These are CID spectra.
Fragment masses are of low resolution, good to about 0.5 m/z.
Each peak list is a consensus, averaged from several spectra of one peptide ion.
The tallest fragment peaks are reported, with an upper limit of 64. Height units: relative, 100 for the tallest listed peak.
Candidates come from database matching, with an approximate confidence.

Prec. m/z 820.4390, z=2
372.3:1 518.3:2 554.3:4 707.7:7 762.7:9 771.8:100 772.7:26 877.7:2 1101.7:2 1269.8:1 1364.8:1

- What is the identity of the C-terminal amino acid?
  Lysine, symbol K.

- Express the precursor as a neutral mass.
  By the relation M = (m/z − 1.00728) × 2, M is 1638.863 Da.

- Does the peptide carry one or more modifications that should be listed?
  Yes. Reportable: phosphorylation on S4.

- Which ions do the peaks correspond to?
  b(3) at 372.3, y(4) at 518.3, b(5)-H3PO4 at 554.3, y(12)-H3PO4^2 at 707.7, precursor-H3PO4^2 at 771.8, b(8)-H3PO4 at 877.7, y(9) at 1101.7, b(11) at 1364.8

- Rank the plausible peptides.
  1. KKDS(ph)LPIIFLEEK (0.99)

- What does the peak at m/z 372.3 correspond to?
  The peak at m/z 372.3 is b(3): the first 3 residues (KKD), charge 1+.

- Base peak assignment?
  You are looking at precursor-H3PO4^2 at m/z 771.8, which corresponds to the whole peptide after loss of phosphoric acid.

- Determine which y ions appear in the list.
  y4 and y9.

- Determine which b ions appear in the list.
  b3 and b11.